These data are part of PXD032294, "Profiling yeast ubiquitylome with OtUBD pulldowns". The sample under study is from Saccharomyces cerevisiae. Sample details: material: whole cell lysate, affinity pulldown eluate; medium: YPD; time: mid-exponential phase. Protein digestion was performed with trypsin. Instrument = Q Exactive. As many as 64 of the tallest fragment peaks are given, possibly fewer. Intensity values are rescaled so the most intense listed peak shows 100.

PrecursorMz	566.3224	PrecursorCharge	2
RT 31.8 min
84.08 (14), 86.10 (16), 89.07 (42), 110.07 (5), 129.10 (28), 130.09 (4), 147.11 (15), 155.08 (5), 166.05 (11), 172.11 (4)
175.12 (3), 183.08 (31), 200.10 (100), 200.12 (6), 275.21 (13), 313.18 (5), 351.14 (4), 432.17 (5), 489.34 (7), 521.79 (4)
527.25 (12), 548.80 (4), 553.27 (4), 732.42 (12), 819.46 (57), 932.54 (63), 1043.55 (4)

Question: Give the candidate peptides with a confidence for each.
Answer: AQISNETIKK
Certainty: firm

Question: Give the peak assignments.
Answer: 84.08 K-NH3 immonium | 86.10 L/I immonium | 129.10 y_1-H2O | 130.09 y_1-NH3 | 147.11 y_1 | 172.11 a_2 | 183.08 b_2-NH3 | 200.10 b_2 | 275.21 y_2 | 313.18 b_3 | 489.34 y_4 | 521.79 y_9-H2O(2+) | 732.42 y_6 | 819.46 y_7 | 932.54 y_8

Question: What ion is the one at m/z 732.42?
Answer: The signal at m/z 732.42 is annotated y_6: the last 6 residues (NETIKK), charge 1+.